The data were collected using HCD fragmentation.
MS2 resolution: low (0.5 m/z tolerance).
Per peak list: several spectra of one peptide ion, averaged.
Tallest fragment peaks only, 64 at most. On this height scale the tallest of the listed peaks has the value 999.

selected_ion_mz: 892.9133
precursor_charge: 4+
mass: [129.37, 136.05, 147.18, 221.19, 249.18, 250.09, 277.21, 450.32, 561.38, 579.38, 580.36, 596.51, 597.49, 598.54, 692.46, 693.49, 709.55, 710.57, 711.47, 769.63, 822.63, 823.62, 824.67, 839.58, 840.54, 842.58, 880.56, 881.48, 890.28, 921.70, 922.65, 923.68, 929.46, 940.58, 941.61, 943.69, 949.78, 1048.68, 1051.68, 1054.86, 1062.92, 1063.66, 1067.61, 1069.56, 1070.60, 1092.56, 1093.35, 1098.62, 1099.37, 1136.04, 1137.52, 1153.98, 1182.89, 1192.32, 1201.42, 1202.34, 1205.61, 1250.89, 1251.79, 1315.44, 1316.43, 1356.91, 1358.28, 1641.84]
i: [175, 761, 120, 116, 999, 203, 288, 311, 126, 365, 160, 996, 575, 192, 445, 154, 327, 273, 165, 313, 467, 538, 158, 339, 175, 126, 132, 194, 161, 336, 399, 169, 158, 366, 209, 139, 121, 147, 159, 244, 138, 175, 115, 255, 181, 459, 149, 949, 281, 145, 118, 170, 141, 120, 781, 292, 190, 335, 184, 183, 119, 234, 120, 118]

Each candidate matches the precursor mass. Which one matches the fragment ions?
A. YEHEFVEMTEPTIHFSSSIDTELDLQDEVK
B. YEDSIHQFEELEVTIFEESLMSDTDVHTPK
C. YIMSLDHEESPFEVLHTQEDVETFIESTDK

YIMSLDHEESPFEVLHTQEDVETFIESTDK, choice C. Series b and y, matched ions: 9 for A, 5 for B and 19 for C.

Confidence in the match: high
Peak assignments: 136.05 -> immonium Y; 147.18 -> y1; 249.18 -> a2; 277.21 -> b2; 450.32 -> y4; 561.38 -> y5-H2O; 579.38 -> y5; 580.36 -> y5 M+1; 692.46 -> y6; 693.49 -> y6 M+1; 839.58 -> y7; 840.54 -> y7 M+1; 842.58 -> b7-H2O; 890.28 -> y15++; 940.58 -> y8; 941.61 -> y8 M+1; 949.78 -> y24+++; 1051.68 -> y18-H2O++ or y9-H2O; 1054.86 -> y27+++; 1069.56 -> y9; 1070.60 -> y9 M+1; 1098.62 -> y28+++; 1182.89 -> y20++; 1192.32 -> b20-H2O++; 1201.42 -> b20++; 1205.61 -> b10; 1250.89 -> b21++; 1315.44 -> b22++; 1356.91 -> b23-H2O++; 1641.84 -> y14